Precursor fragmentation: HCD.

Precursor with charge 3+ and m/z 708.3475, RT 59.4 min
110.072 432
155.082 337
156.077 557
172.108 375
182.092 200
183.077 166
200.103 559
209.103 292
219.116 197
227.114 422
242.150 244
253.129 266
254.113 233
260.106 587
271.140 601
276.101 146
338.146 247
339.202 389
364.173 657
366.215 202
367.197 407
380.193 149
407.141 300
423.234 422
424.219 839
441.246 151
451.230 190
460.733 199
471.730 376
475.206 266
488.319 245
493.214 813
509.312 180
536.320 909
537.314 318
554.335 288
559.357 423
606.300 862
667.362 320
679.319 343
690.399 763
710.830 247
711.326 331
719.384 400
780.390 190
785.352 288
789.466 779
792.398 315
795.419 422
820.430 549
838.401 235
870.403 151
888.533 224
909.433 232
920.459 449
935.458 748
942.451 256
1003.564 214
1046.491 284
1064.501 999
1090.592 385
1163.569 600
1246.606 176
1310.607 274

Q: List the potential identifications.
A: QAALGIMQM[+15.9949]VEDTLIEHAH (0.98)

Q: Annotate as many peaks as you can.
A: 156.077 = y1, 227.114 = y2, 364.173 = y3, 493.214 = y4, 606.300 = y5, 719.384 = y6, 820.430 = y7, 935.458 = y8, 1064.501 = y9, 1163.569 = y10, 1310.607 = y11, 785.352 = y13++, 870.403 = y15++, 200.103 = b2, 271.140 = b3, 441.246 = b5, 554.335 = b6, 209.103 = y2-H2O, 475.206 = y4-H2O, 1046.491 = y9-H2O, 1246.606 = y11-CH4SO, 710.830 = y12-H2O++, 711.326 = y12-NH3++, 182.092 = b2-H2O, 183.077 = b2-NH3, 253.129 = b3-H2O, 254.113 = b3-NH3, 366.215 = b4-H2O, 367.197 = b4-NH3, 423.234 = b5-H2O, 424.219 = b5-NH3, 536.320 = b6-H2O, 667.362 = b7-H2O, 795.419 = b8-H2O, 942.451 = b9-H2O, 172.108 = a2, 242.150 = int ALG, 260.106 = int MQ, 276.101 = int QM[+15.9949], 338.146 = int EHA, 380.193 = int IEH, 407.141 = int MQM[+15.9949], 451.230 = int IEHA, 110.072 = H immonium

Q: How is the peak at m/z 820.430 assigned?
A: Ion: y7. m/z: 820.430. Corresponds to the last 7 residues (TLIEHAH), charge 1+.

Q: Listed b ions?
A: b2, b3, b5 and b6.